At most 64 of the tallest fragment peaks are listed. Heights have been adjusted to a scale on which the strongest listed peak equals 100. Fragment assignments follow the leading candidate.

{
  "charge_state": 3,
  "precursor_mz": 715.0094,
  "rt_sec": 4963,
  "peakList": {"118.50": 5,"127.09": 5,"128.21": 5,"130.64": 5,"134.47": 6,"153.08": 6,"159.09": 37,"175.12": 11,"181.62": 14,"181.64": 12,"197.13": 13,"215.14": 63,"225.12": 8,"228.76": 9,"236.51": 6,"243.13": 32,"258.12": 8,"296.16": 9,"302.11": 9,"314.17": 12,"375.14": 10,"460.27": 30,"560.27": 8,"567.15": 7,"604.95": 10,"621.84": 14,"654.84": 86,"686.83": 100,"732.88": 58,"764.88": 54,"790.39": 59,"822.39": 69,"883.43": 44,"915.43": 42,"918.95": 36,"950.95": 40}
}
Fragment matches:
mz,ion
159.09,W immonium
175.12,y1
197.13,internal VP
215.14,a2
225.12,b2-18
243.13,b2
258.12,internal AW
296.16,b3-18
302.11,internal WN(+0.98)
314.17,b3
460.27,y3
654.84,y10-64(2+)
686.83,y10(2+)
732.88,y12-64(2+)
764.88,y12(2+)
790.39,y13-64(2+)
822.39,y13(2+)
883.43,y14-64(2+)
915.43,y14(2+)
918.95,y15-64(2+)
950.95,y15(2+)
Shortlist:
  ELAWN(+0.98)GVPHYM(+15.99)RPDVWR [very likely]
Molecular formula: C98H139N27O26S | Monoisotopic mass: 2142.0105 Da | Precursor error: -1.9 ppm | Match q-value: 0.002 | Species: Arabidopsis thaliana | Neutral mass: 2142.006 Da | Order taken from the database: E1-L2, G6-V7, P8-D14, V15-W16

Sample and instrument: Source species: Arabidopsis thaliana. Conditions of this sample: genotype: DCS3 overexpression (HA tag); treatment: immunoprecipitation bait DCS3 (HA tag). Cleaved with trypsin. Spectra were recorded on Orbitrap Fusion using HCD fragmentation.